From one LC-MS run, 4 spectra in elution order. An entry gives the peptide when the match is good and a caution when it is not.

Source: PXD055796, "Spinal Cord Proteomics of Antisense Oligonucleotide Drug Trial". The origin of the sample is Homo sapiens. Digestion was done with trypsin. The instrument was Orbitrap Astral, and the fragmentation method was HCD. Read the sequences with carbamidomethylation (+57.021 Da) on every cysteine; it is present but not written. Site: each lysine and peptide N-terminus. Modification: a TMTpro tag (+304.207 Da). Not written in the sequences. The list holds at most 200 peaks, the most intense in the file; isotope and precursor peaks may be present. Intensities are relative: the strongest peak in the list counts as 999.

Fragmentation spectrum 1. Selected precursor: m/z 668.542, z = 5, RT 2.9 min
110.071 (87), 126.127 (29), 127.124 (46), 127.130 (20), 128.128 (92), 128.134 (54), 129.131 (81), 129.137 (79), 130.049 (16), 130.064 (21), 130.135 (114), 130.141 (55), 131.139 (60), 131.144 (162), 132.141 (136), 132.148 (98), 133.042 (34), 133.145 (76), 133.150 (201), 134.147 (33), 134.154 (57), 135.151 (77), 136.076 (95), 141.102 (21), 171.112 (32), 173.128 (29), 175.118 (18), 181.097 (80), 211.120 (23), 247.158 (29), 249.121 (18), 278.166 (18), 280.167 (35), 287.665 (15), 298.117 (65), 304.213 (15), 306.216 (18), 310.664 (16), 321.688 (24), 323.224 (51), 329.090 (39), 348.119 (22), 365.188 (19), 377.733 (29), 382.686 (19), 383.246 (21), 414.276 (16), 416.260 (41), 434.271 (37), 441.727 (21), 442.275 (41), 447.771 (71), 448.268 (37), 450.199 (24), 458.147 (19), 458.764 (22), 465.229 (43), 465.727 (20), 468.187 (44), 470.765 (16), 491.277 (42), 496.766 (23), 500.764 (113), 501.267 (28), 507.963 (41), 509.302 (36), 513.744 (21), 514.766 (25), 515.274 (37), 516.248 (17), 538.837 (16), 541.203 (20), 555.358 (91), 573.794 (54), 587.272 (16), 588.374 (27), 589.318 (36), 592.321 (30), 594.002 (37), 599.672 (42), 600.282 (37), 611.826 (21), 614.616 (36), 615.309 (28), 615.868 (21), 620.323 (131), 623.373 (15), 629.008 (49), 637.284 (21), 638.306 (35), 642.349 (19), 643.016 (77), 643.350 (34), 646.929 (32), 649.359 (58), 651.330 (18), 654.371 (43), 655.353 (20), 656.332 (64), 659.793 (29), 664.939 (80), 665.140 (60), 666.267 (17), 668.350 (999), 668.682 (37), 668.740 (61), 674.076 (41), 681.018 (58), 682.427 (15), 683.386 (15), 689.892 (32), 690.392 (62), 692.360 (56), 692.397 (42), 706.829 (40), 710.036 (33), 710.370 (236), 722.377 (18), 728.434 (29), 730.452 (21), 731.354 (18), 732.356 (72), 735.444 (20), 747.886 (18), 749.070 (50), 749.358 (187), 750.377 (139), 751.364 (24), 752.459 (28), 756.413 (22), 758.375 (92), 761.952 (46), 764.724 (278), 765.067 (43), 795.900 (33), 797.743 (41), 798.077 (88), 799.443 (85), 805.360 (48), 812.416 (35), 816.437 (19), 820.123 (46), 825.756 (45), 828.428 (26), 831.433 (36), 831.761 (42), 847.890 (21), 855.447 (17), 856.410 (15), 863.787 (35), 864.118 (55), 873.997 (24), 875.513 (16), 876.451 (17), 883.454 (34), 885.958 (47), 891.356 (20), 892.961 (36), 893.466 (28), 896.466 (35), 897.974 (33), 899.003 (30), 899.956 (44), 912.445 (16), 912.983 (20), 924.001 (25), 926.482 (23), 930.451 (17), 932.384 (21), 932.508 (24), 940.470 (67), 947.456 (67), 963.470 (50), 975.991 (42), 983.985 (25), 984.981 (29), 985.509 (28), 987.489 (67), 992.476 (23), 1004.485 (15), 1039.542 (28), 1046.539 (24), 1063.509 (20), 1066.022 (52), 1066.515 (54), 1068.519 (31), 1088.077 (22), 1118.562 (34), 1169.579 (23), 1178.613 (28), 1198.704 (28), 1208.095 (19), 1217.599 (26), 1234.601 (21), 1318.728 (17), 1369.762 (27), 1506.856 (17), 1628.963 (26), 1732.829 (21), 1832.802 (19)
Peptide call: EGEEPTVYSDEEEPKDESARK at M+2
Confidence: 70%
Also possible: something else (30%)
Precursor neutral mass: 3337.674 Da (M+2 peak)
Peak annotations:
710.370,y13(3+) M+1
133.150,reporter
749.358,b4
131.144,reporter
132.141,reporter
620.323,b3
130.135,reporter
132.148,reporter
136.076,Imm-Y
128.128,reporter
129.131,reporter
129.137,reporter
135.151,reporter
133.145,reporter
732.356,b4-18 M+1
447.771,y5(2+)
947.456,b6
131.139,reporter
681.018,y12(3+)
134.154,reporter
130.141,reporter
128.134,reporter
127.124,reporter
491.277,b2
599.672,y10(3+)
134.147,reporter
710.036,y13(3+)
899.003,y10(2+)
592.321,a3
126.127,reporter
1046.539,b7
496.766,y6-17(2+)
383.246,y4(2+)
127.130,reporter
731.354,b4-18
304.213,y2(2+)

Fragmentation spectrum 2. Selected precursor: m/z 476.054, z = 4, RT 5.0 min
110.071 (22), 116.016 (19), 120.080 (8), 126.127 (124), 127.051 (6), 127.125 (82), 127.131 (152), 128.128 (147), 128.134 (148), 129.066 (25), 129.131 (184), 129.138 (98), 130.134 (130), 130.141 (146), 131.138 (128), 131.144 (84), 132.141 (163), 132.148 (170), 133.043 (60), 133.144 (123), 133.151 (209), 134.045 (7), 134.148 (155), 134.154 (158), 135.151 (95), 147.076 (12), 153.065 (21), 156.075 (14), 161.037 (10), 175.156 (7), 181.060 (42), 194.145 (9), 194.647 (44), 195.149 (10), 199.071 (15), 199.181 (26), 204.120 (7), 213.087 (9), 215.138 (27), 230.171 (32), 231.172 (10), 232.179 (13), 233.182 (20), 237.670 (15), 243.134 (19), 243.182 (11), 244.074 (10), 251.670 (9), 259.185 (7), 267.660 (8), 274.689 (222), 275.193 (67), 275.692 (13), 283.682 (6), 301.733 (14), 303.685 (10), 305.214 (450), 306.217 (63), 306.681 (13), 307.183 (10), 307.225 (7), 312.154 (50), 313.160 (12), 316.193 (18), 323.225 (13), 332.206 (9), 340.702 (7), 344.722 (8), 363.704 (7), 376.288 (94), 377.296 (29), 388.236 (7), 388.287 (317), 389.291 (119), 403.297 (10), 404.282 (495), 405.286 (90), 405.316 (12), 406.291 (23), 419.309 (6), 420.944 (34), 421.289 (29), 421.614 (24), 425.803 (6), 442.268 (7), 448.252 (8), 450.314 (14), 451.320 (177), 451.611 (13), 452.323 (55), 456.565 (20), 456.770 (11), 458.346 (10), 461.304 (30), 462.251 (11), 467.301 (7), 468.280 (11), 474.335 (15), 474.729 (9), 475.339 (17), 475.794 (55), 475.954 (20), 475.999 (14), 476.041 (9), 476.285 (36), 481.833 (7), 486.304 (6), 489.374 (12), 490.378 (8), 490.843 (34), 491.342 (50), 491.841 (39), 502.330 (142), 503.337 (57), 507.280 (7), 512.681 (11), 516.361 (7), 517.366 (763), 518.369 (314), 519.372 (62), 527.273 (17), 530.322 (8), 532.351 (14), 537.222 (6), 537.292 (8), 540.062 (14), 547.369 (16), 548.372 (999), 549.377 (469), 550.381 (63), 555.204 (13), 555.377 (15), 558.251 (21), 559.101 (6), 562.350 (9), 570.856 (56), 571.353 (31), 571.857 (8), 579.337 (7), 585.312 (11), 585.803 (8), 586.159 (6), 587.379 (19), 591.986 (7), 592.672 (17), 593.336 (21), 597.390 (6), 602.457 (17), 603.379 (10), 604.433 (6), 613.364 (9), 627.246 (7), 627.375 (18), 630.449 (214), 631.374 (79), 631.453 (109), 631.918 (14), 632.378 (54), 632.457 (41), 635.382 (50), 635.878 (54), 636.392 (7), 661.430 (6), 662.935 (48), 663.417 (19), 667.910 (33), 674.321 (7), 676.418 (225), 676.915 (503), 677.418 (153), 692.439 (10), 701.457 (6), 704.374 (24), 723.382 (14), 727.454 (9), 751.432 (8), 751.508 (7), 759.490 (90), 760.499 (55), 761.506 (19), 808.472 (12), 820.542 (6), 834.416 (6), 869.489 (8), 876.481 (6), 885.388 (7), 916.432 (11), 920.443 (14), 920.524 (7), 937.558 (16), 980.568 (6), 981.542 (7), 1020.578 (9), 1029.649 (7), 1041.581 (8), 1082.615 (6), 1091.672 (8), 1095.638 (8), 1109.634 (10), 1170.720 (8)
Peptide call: VIIECKPK at M+2
Confidence: 99%
Also possible: none close
Molecular formula: C68[13C]21H154N14[15N]6O21S
Intensity explained: 78%
Organism: Homo sapiens
Precursor neutral mass: 1900.187 Da (M+2 peak)
Peak annotations:
548.372,y2
517.366,b2
676.915,b6(2+) M+1
404.282,b1
549.377,y2 M+1
305.214,cleaved tag
518.369,b2 M+1
676.418,b6(2+)
274.689,y2(2+)
630.449,b3
133.151,reporter
129.131,reporter
451.320,y1
132.148,reporter
132.141,reporter
134.154,reporter
134.148,reporter
677.418,b6(2+) M+2
127.131,reporter
128.134,reporter
128.128,reporter
130.141,reporter
130.134,reporter
131.138,reporter
126.127,reporter
133.144,reporter
631.453,b3 M+1
129.138,reporter
135.151,reporter
376.288,a1
405.286,b1 M+1
759.490,b4
131.144,reporter
127.125,reporter
275.193,y2(2+) M+1
550.381,y2 M+2
306.217,cleaved tag M+1
519.372,b2 M+2
133.043,Imm-C(cam)
570.856,y4(2+)
760.499,b4 M+1
452.323,y1 M+1
635.878,y5(2+) M+1
491.342,y3(2+) M+1
635.382,y5(2+)
632.457,b3 M+2
491.841,y3(2+) M+2
490.843,y3(2+)
667.910,b6-17(2+)
571.353,y4(2+) M+1
215.138,internal-IE-28
406.291,b1 M+2
593.336,internal-CK
243.134,internal-IE
761.506,b4 M+2
602.457,a3
275.692,y2(2+) M+2
489.374,a2
562.350,y4-17(2+)
490.378,a2 M+1
571.857,y4(2+) M+2
134.045,Imm-C(cam) M+1

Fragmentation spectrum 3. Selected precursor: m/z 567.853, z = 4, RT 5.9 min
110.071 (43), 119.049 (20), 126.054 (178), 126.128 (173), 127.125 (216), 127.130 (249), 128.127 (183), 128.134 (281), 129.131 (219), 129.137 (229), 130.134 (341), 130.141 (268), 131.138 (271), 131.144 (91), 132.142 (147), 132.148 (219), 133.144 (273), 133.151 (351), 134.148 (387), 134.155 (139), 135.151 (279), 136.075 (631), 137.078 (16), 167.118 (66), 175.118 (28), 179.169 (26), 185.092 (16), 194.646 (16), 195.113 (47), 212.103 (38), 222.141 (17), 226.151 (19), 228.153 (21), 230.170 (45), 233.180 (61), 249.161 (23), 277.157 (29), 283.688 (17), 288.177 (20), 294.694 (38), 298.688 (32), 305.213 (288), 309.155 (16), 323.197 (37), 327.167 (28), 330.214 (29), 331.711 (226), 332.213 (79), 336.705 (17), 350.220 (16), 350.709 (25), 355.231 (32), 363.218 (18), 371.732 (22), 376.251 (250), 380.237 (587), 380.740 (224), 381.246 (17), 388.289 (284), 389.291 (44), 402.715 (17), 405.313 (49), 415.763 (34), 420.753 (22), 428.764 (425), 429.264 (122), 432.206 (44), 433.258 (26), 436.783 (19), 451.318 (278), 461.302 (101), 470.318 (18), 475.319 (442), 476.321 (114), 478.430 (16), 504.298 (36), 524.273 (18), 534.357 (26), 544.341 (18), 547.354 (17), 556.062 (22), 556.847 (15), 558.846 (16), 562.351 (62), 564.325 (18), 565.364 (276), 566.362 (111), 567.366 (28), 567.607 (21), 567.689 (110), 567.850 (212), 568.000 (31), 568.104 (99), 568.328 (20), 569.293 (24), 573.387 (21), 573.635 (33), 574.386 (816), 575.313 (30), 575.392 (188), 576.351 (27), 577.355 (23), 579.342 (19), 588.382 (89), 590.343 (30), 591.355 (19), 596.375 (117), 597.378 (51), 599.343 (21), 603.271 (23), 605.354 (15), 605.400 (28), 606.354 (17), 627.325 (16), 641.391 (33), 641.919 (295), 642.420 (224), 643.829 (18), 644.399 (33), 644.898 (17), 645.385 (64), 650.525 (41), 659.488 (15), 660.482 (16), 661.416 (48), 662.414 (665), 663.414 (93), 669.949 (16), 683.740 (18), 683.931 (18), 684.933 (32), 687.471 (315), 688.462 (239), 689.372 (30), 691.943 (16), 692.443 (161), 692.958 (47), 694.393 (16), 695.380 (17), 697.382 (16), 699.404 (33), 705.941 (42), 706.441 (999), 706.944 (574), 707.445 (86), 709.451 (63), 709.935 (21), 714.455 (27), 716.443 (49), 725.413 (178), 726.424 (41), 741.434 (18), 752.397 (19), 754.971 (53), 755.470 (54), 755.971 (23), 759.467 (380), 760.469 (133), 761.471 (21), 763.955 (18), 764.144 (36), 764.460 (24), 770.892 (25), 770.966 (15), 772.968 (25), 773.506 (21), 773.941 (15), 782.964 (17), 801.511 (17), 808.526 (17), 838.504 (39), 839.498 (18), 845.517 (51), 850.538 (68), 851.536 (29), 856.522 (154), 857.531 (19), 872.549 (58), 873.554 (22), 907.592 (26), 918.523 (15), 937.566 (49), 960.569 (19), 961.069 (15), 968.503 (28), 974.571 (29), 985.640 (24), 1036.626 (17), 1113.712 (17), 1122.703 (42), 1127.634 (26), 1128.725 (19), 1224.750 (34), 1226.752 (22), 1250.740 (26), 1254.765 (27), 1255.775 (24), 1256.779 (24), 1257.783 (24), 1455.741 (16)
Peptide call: AVVIYKEPPPNK at M+1
Confidence: 99%
Also possible: none close
Molecular formula: C88[13C]21H178N18[15N]6O26
Intensity explained: 76%
Organism: Homo sapiens
Precursor neutral mass: 2267.383 Da (M+1 peak)
Peak annotations:
706.441,b7(2+)
574.386,b3
662.414,y3
136.075,Imm-Y
380.237,y4(2+)
706.944,b7(2+) M+1
475.319,b2
428.764,y5(2+)
134.148,reporter
759.467,y4
133.151,reporter
130.134,reporter
687.471,b4
641.919,b6(2+)
305.213,cleaved tag
128.134,reporter
135.151,reporter
451.318,y1
565.364,y2
133.144,reporter
131.138,reporter
130.141,reporter
376.251,b1
127.130,reporter
129.137,reporter
331.711,y3(2+)
642.420,b6(2+) M+1
380.740,y4(2+) M+1
132.148,reporter
129.131,reporter
127.125,reporter
575.392,b3 M+1
128.127,reporter
725.413,internal-YKE
126.128,reporter
856.522,y5
132.142,reporter
134.155,reporter
760.469,y4 M+1
429.264,y5(2+) M+1
596.375,internal-YK
476.321,b2 M+1
663.414,y3 M+1
131.144,reporter
707.445,b7(2+) M+2
332.213,y3(2+) M+1
850.538,b5
167.118,internal-PP-28
645.385,y3-17
709.451,internal-IYK
562.351,internal-KE
755.470,b8(2+) M+1
754.971,b8(2+)
597.378,internal-YK M+1
937.566,y11-18(2+)
195.113,internal-PP
838.504,y9-18(2+)
212.103,internal-PN
323.197,y3-17(2+)
851.536,b5 M+1
534.357,internal-KE-28
755.971,b8(2+) M+2
761.471,y4 M+2
567.607,precursor(4+)
857.531,y5 M+1
544.341,internal-KE-18
547.354,y2-18
808.526,internal-VIYK
309.155,internal-PPN
137.078,Imm-Y M+1

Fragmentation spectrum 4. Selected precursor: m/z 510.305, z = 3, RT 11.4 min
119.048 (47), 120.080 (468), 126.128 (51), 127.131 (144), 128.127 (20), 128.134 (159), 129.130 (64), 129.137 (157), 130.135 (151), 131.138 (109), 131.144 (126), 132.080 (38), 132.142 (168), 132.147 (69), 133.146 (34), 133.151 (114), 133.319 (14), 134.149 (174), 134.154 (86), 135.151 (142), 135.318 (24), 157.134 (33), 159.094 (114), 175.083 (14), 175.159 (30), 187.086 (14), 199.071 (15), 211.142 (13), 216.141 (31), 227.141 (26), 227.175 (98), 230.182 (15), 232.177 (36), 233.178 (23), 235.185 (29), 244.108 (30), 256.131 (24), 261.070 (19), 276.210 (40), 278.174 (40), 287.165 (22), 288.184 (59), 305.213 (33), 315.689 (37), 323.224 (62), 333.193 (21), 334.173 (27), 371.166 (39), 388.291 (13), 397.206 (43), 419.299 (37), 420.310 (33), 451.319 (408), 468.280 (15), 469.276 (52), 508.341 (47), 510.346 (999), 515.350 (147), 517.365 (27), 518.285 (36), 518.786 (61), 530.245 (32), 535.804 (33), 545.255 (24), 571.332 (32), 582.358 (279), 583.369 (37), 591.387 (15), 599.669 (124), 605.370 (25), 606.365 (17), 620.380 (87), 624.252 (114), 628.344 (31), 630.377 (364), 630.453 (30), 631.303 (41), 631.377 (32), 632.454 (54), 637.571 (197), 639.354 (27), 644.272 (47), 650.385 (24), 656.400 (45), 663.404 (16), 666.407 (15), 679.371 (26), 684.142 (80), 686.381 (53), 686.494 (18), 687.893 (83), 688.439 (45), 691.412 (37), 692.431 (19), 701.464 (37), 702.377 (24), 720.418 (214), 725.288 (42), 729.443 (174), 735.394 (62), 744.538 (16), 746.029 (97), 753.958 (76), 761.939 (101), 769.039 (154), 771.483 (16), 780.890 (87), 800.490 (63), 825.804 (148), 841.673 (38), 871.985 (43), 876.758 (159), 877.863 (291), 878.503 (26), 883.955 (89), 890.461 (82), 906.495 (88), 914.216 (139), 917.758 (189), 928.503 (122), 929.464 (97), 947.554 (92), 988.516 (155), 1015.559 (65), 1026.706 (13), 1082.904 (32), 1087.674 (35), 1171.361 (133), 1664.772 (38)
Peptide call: PLDVAFMK
Confidence: 99%
Also possible: none close
Molecular formula: C59[13C]14H119N11[15N]4O17S
Intensity explained: 36%
Organism: Homo sapiens
Precursor neutral mass: 1527.893 Da
Peak annotations:
120.080,Imm-F
451.319,y1
630.377,b3
582.358,y2
134.149,reporter
729.443,b4
132.142,reporter
128.134,reporter
129.137,reporter
130.135,reporter
515.350,b2
127.131,reporter
135.151,reporter
131.144,reporter
133.151,reporter
131.138,reporter
947.554,b6
134.154,reporter
132.147,reporter
129.130,reporter
126.128,reporter
133.146,reporter
305.213,cleaved tag
631.377,b3 M+1
128.127,reporter